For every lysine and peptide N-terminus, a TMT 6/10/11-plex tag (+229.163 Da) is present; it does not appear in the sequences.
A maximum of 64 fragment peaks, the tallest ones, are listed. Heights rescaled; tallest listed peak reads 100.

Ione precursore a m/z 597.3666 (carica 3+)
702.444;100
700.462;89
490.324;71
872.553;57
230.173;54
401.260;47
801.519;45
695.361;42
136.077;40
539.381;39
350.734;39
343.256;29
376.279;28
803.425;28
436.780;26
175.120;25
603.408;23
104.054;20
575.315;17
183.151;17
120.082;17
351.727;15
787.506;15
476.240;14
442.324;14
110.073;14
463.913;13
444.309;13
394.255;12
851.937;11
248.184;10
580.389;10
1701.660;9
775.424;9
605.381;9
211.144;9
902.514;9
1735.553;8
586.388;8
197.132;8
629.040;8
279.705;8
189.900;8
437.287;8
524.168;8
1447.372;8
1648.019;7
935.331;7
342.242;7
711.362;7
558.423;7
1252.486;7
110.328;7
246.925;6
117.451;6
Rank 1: LPVYVAMSPINK - confident, 99%
Modifications: only the fixed ones | Formula: C78[13C]8H142N16[15N]2O20S | Calculated monoisotopic mass: 1789.0578 Da | Explained intensity: 59% | Bond coverage: 10 of 11 | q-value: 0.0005 | Measured neutral mass: 1789.078 Da | Order taken from the database: P2-V3
Peak annotations:
* 104.054 = imm(M)
* 136.077 = imm(Y)
* 183.151 = internal PI-CO
* 197.132 = internal PV
* 211.144 = internal PI
* 230.173 = whole tag
* 343.256 = b1
* 350.734 = y4 2+
* 376.279 = y1
* 394.255 = y5 2+
* 490.324 = y2
* 539.381 = b3
* 586.388 = y3-NH3
* 603.408 = y3
* 700.462 = y4
* 702.444 = b4
* 801.519 = b5
* 872.553 = b6

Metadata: Protease: trypsin. Spectra were acquired by HCD fragmentation.